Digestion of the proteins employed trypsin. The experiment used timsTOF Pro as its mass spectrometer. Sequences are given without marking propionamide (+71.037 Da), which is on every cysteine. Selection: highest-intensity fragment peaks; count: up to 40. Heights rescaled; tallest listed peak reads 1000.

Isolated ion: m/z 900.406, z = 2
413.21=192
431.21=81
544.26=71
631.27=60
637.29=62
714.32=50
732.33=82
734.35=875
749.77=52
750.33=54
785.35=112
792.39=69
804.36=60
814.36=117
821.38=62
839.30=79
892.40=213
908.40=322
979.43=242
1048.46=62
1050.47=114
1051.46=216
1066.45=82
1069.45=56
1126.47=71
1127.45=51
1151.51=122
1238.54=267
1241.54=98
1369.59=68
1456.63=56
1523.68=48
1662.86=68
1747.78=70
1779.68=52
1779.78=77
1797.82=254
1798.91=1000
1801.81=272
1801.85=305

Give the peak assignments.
[(637.29, "y5"), (734.35, "y6"), (908.40, "y7"), (979.43, "y8"), (1050.47, "y9"), (1151.51, "y10"), (1238.54, "y11"), (1369.59, "y12"), (431.21, "b4"), (750.33, "b7"), (821.38, "b8"), (892.40, "b9"), (1066.45, "b10"), (413.21, "b4-18"), (631.27, "b6-18"), (732.33, "b7-18"), (1048.46, "b10-18")]

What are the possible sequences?
  TDLTMSTAACPPSYDR (99%)